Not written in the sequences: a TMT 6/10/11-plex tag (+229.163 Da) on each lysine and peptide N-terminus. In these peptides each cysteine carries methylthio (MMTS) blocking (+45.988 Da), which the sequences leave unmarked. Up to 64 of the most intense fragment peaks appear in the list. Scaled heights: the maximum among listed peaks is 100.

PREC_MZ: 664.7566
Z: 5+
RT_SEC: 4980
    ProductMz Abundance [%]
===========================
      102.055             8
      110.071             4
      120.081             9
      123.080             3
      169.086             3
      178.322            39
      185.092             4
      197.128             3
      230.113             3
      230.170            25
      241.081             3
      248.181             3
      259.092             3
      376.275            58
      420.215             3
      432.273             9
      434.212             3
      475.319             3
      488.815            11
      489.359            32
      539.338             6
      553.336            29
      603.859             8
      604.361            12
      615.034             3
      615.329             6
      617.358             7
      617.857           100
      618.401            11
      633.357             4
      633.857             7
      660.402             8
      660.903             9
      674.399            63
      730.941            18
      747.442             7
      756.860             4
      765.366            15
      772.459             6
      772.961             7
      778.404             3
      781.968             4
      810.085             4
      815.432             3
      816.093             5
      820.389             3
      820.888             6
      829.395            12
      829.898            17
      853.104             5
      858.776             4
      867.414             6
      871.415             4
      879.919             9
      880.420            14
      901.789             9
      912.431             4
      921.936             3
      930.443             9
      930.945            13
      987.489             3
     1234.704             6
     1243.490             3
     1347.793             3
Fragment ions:
376.275 → y1
489.359 → y2
618.401 → y3
747.442 → y4
633.357 → y8^2
765.366 → y10^2
829.395 → y11^2
879.919 → y12^2
930.443 → y13^2
432.273 → b3^2
488.815 → b4^2
553.336 → b5^2
1234.704 → b6
617.857 → b6^2
1347.793 → b7
674.399 → b7^2
730.941 → b8^2
756.860 → y10-NH3^2
820.389 → y11-H2O^2
820.888 → y11-NH3^2
921.936 → y13-NH3^2
772.459 → b9-H2O^2
230.113 → int(TQ)
241.081 → int(EE-H2O)
259.092 → int(EE)
102.055 → imm. E
120.081 → imm. F
230.170 → cleaved tag
772.961 → b9-H2O^2+i
829.898 → y11^2+i
880.420 → y12^2+i
930.945 → y13^2+i
Peptide: KQ(+0.98)FLEELLTTQCDRFSQEEIK
How sure: fairly confident, 95%
Chemical formula: C138[13C]12H242N31[15N]3O45S2; Theoretical neutral mass: 3318.7448 Da; Matched intensity: 73%; Bond coverage: 14 of 20; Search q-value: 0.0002

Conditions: The biological material was derived from Mus musculus. Sample conditions: strain: C57BL/6J; material: quadriceps muscle; extract: TiO2 phosphopeptide enrichment (acetyl-lysine flow-through); sex: female; mixed groups: young, aged, aged + Corylin, pooled reference. The protein sample was treated with trypsin for digestion. The instrument used was Orbitrap Fusion Lumos.